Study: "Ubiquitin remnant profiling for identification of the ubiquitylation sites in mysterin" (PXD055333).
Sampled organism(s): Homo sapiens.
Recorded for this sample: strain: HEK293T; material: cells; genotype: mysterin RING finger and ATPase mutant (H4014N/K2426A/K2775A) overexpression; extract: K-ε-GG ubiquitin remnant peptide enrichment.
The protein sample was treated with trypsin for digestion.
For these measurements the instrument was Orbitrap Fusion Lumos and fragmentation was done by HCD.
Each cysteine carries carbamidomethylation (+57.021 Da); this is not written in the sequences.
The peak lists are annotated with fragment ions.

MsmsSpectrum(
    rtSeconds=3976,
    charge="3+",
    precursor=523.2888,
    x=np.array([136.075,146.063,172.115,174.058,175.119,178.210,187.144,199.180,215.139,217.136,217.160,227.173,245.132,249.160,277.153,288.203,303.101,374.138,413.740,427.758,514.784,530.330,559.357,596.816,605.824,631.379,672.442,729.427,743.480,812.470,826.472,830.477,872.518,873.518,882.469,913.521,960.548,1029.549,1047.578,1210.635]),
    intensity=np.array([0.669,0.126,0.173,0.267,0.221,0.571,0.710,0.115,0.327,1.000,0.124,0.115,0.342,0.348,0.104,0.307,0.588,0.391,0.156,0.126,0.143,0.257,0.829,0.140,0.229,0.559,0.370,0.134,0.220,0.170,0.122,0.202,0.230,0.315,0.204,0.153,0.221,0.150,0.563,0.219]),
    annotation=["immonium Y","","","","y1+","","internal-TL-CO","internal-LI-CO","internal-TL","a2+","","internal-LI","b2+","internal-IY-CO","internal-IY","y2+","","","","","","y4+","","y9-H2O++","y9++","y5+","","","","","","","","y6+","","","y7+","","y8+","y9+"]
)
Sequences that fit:
1) MLIYSSK[GG]TLELR [0.99]
Modified residues: a diglycine remnant of ubiquitin on K7 | Formula: C69H118N18O21S | Precursor mass error: +0.4 ppm | Cleavages seen: 9 of 11 | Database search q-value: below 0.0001 | From protein: Golgi reassembly-stacking protein 2 (GORASP2, Q9H8Y8) | Taxon: Homo sapiens | Measured neutral mass: 1566.845 Da